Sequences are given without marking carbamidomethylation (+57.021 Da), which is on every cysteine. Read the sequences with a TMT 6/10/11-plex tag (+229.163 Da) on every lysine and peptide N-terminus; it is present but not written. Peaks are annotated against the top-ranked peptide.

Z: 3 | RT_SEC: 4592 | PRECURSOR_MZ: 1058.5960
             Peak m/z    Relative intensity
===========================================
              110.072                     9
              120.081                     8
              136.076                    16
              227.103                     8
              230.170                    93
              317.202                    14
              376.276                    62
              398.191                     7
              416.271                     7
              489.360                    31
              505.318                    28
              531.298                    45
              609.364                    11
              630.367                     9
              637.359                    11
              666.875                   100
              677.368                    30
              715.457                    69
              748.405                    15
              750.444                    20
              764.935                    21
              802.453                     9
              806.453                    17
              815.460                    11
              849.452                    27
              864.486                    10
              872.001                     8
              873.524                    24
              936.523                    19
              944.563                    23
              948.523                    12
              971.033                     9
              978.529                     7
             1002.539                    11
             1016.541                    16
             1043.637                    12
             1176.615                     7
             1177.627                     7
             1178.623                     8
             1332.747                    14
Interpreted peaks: y1 +K at 376.276; y2 +L at 489.360; y4 +PE at 715.457; y6 +GT at 873.524; y7 +A at 944.563; y8 +V at 1043.637; b1 +S at 317.202; b2 +V at 416.271; b3 +D at 531.298; b4 +V at 630.367; b7^2+ +TEK at 609.364; b8 +D at 1332.747; b8^2+ at 666.875; b10^2+ +PV at 764.935; b11^2+ +T at 815.460; b12^2+ +L at 872.001; b13^2+ +E at 936.523; b14^2+ +C at 1016.541; b11-H2O^2+ at 806.453; int PE at 227.103; tag ion at 230.170
Candidate: SVDVTEKDPVTLECVVAGTPELK
Confidence: very high
Modified residues: only the fixed ones
Molecular formula: C131[13C]12H240N29[15N]3O45S
Share of listed intensity explained: 71%
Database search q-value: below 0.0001
Source protein: Titin (Ttn, A2ASS6)
Position in protein: 6037-6059
Order not shown by the fragments: T5-K7, P9-V10, G18-T19, P20-E21

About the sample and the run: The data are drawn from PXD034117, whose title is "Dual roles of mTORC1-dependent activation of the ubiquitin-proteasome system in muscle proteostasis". The sample comes from Mus musculus. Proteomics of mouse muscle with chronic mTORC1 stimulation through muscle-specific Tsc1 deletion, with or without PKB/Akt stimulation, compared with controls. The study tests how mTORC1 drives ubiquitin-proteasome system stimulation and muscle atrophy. The sample: material: skeletal muscle. Cleavage enzyme: trypsin. What were the spectra measured on? Q Exactive HF.